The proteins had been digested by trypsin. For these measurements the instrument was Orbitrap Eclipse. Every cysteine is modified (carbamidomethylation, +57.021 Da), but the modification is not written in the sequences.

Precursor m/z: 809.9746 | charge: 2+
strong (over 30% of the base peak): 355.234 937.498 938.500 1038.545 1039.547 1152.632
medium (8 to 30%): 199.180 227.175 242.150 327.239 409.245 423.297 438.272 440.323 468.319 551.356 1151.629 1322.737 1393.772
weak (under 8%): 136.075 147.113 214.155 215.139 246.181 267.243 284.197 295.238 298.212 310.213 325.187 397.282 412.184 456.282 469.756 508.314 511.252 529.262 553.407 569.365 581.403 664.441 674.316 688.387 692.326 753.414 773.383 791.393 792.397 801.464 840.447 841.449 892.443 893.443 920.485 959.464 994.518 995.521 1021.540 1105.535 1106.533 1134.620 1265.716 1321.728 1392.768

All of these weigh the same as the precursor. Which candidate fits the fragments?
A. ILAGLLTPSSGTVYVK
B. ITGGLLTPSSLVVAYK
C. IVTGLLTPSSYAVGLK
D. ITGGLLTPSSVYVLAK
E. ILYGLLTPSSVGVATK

Option A.

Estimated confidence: 0.99
Fragment annotation:
937.498 y9
355.234 b4
1038.545 y10
199.180 a2
468.319 b5
1151.629 y11
227.175 b2
327.239 a4
440.323 a5
242.150 internal-LAG
409.245 y3
284.197 internal-GLL
529.262 internal-PSSGTV
298.212 b3
215.139 internal-LT
1321.728 y13
753.414 y7
1392.768 y14
581.403 b6
147.113 y1
840.447 y8
553.407 a6
664.441 b7-H2O
508.314 y4
801.464 precursor-NH3++
136.075 Imm-Y
246.181 y2